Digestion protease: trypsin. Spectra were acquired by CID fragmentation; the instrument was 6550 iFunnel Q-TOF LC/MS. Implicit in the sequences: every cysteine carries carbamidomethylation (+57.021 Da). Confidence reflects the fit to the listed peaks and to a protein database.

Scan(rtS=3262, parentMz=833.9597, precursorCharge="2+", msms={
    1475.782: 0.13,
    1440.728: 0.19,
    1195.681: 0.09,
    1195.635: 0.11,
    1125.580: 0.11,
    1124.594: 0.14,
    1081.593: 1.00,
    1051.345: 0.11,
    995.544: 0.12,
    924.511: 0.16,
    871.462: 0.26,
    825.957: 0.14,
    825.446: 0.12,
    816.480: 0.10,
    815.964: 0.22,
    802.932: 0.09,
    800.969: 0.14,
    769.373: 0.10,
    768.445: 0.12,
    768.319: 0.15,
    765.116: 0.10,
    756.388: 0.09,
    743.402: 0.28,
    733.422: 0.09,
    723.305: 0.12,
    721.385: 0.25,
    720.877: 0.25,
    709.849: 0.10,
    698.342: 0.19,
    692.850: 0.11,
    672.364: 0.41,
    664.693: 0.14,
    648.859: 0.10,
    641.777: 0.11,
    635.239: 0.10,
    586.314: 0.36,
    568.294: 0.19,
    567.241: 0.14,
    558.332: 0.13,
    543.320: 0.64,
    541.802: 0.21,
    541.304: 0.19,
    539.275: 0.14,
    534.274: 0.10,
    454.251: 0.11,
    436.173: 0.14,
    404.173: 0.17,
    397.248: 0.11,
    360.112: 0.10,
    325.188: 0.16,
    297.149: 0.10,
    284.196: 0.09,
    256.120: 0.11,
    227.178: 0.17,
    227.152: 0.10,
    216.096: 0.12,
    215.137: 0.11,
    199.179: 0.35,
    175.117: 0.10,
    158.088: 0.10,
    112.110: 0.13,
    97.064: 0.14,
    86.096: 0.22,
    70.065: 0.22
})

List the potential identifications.
LIGSTNPLQAEPGTIR, 0.99

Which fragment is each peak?
1081.593 → y10
543.320 → y5
672.364 → y6
586.314 → b6
199.179 → a2
743.402 → y7
871.462 → y8
720.877 → y14^2+
86.096 → immonium L/I
70.065 → immonium P
541.802 → y10^2+ iso1
1440.728 → y14
541.304 → y10^2+
227.178 → b2
924.511 → b9
325.188 → internal NPL
1124.594 → b11
1475.782 → b15-17
825.446 → prec-17^2+
216.096 → internal TN
995.544 → b10
1195.635 → y11
215.137 → internal TI
175.117 → y1
648.859 → y12^2+
284.196 → b3

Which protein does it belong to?
Nucleoside diphosphate kinase (L484_006917, W9SFA4, Morus notabilis), residues 173 to 188.